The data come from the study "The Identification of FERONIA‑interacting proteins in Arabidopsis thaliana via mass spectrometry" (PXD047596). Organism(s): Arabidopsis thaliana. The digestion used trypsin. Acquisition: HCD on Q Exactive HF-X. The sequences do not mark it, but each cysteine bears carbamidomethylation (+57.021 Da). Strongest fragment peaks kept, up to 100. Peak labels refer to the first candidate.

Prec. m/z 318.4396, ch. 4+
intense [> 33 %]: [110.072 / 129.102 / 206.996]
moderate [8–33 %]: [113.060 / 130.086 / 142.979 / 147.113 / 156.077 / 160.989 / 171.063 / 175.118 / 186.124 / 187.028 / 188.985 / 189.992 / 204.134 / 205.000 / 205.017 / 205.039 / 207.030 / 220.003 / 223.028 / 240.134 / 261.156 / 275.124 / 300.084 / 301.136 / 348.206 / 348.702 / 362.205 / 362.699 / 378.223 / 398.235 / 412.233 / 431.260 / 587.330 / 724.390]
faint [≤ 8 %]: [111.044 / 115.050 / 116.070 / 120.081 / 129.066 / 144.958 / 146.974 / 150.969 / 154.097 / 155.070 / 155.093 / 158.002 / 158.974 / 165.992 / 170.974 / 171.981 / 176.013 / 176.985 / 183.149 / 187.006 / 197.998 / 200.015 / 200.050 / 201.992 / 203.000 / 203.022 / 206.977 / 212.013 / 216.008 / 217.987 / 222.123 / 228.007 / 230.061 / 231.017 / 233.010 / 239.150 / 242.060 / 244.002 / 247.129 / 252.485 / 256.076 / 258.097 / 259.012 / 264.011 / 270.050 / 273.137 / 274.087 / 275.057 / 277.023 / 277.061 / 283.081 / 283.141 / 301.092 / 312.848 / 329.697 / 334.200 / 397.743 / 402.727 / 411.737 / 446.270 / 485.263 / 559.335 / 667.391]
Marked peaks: 147.113 = y1 +K, 204.134 = y2 +G, 261.156 = y3 +G, 431.260 = y5 +LG, 667.391 = y7 +HV, 334.200 = y7^2, 402.727 = y8^2 +H, 129.102 = y1-18, 130.086 = y1-17, 186.124 = y2-18, 239.150 = b2-18, 240.134 = b2-17, 120.081 = b2-18^2, 587.330 = b5-17, 724.390 = b6-17, 362.205 = b6-18^2, 362.699 = b6-17^2, 411.737 = b7-18^2, 412.233 = b7-17^2, 485.263 = int PIHH, 110.072 = H immonium
Proposed peptide: QKPIHHVLGGGK
Conf.: secure
PTMs: none
Chemical formula: C57H95N19O14
Monoisotopic mass: 1269.7306 Da
Precursor mass error: -1.0 ppm
Explained intensity: 39%
Bonds covered: 6 of 11
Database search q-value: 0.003
From protein: Reticulon-like protein B8 (RTNLB8, Q9SS37)
Protein positions: 49-60
Order not fixed by the main ion series: Q1-I4, H6-V7, L8-G9